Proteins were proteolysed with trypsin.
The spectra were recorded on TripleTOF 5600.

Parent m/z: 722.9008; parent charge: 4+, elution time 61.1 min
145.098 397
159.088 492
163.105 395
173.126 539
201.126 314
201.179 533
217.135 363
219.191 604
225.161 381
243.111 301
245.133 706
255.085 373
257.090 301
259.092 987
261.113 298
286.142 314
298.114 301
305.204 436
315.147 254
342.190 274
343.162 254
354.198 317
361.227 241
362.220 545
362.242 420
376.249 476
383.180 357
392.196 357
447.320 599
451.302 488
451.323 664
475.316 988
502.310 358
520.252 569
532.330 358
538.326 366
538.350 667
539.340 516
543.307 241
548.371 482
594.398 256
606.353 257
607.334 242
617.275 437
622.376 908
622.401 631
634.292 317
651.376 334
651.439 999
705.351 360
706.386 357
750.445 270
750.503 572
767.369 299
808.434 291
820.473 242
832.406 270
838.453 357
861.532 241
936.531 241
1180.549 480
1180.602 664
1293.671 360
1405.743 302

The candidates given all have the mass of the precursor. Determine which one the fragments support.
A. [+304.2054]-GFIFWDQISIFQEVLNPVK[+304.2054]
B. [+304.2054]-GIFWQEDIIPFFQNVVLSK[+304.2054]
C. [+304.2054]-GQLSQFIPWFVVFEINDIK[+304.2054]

Answer: B, [+304.2054]-GIFWQEDIIPFFQNVVLSK[+304.2054]. Matches (b and y ions) = 2 for A, 9 for B and 1 for C.

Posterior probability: 99%
Annotation:
392.196,internal PFF
447.320,a2
451.323,y1
475.316,b2
538.350,y2
594.398,a3
622.376,b3
651.439,y3
750.503,y4
936.531,b5
1180.602,b7
1293.671,b8